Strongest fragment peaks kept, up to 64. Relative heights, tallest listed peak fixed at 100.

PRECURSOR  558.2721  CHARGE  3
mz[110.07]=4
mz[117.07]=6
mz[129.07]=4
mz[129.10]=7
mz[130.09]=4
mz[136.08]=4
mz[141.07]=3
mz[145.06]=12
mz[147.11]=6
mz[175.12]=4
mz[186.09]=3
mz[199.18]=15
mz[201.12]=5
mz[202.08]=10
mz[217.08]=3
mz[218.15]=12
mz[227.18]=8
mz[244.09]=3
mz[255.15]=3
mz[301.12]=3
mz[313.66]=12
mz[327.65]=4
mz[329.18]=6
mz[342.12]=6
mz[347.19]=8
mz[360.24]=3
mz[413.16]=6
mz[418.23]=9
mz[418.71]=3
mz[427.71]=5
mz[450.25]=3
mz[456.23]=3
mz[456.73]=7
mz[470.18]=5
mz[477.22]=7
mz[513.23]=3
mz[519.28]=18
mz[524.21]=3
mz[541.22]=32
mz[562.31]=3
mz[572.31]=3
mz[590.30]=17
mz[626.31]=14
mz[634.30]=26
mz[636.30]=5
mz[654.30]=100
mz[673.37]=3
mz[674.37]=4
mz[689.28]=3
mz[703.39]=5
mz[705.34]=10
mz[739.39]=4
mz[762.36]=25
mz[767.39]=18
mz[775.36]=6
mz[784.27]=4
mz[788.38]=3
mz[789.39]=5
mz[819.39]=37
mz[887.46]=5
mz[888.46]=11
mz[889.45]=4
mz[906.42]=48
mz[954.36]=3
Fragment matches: y(1) +K = 147.11; y(2) +A = 218.15; y(3) +E = 347.19; y(4) +A = 418.23; y(5) +T = 519.28; y(6) +D = 634.30; y(7) +A = 705.34; y(8) +G = 762.36; y(9) +G = 819.39; y(10) +S = 906.42; b(3) +M(ox)GH = 342.12; b(4) +A = 413.16; b(5) +G = 470.18; b(6) +A = 541.22; b(7) +L = 654.30; b(7)^2 = 327.65; b(8) +I = 767.39; b(9)^2 +S = 427.71; y(1)-H2O = 129.10; y(1)-NH3 = 130.09; y(2)-NH3 = 201.12; y(3)-H2O = 329.18; b(2)-CH4SO = 141.07; b(6)-CH4SO = 477.22; b(7)-CH4SO = 590.30; b(8)-CH4SO = 703.39; b(9)-H2O^2 = 418.71; a(6) = 513.23; a(7) = 626.31; a(8) = 739.39; AG internal = 129.07; SG internal = 145.06; GGA internal = 186.09; LI-CO internal = 199.18; SGG internal = 202.08; DT internal = 217.08; LI internal = 227.18; GAD internal = 244.09; GGAD internal = 301.12; H immonium = 110.07
Suggested sequence: M(ox)GHAGALISGGADTAEAK
Estimated confidence: very high, 99%
Modified residues: oxidation on M1
Calculated mass: 1671.7886 Da
Mass error: +3.5 ppm
Explained intensity: 82%
Cleavages seen: 15 of 17
Protein match: Succinate--CoA ligase [ADP-forming] subunit alpha (sucD, A0AAW9CY22)
Protein positions: 250-267
Order not shown by the fragments: M1-H3

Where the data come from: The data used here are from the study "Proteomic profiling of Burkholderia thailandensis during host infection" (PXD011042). Organisms in this study: Homo sapiens and Burkholderia thailandensis. The study applies BONCAT labelling (azidonorleucine incorporated through an engineered methionyl-tRNA synthetase, then biotin click chemistry and streptavidin enrichment) to Burkholderia thailandensis. It profiles the bacterial proteome during infection of A549 human lung epithelial cells and compares it with bacterial monoculture in LB. Input lysates and enriched eluates were analysed, with three biological replicates per condition for the quantitative comparison. Enzyme: trypsin. Instrument for these spectra: Q Exactive.